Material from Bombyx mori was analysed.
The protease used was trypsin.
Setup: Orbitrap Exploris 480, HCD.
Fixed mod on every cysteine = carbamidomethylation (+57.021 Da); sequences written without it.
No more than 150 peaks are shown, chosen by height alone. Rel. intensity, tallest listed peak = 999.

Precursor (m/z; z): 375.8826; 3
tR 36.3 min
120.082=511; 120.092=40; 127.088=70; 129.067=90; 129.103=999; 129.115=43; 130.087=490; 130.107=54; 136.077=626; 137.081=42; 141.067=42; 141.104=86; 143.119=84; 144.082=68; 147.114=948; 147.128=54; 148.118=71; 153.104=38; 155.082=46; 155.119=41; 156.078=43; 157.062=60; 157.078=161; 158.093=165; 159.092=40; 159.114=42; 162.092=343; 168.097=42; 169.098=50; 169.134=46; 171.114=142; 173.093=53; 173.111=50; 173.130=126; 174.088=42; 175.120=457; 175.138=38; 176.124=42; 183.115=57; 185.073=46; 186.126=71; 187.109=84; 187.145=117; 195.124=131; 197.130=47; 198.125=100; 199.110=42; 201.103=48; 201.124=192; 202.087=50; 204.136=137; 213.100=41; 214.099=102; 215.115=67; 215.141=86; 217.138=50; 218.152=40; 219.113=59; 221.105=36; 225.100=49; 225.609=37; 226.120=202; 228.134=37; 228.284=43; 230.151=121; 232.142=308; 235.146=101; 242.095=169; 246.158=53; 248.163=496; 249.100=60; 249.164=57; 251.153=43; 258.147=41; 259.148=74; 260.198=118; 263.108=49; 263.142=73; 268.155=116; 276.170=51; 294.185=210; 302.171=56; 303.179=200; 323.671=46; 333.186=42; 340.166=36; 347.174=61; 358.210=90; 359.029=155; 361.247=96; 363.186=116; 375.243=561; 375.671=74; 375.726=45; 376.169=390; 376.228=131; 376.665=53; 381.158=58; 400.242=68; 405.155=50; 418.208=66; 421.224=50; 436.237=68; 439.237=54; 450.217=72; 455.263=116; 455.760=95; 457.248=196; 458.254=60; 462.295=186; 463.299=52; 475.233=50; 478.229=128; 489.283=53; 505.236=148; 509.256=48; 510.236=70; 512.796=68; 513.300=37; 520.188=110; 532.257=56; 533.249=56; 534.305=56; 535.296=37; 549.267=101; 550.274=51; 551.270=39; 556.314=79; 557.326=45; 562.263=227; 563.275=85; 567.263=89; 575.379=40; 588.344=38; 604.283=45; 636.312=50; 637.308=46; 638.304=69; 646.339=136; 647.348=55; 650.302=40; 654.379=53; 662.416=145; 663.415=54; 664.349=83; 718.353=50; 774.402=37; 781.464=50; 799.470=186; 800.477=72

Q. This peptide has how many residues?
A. Residues: 10.

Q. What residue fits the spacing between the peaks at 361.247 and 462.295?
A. The gap comes to 101.048. The residue that fits is threonine (T), residue mass 101.048.

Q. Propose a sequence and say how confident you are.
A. TPQHSLTITK
Reliability: near certain, 99%

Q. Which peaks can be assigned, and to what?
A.
m/z 129.103: y1-H2O
m/z 130.087: y1-NH3
m/z 130.107: y1-H2O iso1
m/z 147.114: y1
m/z 148.118: y1 iso1
m/z 171.114: a2
m/z 199.110: b2
m/z 230.151: y2-H2O
m/z 248.163: y2
m/z 249.164: y2 iso1
m/z 302.171: int. SLT
m/z 323.671: b6-H2O++
m/z 361.247: y3
m/z 400.242: y7++
m/z 455.263: y8-H2O++
m/z 462.295: y4
m/z 463.299: y4 iso1
m/z 512.796: y9++
m/z 513.300: y9++ iso1
m/z 533.249: b5-H2O
m/z 551.270: b5
m/z 575.379: y5
m/z 646.339: b6-H2O
m/z 647.348: b6-H2O iso1
m/z 662.416: y6
m/z 663.415: y6 iso1
m/z 664.349: b6
m/z 781.464: y7-H2O
m/z 799.470: y7
m/z 800.477: y7 iso1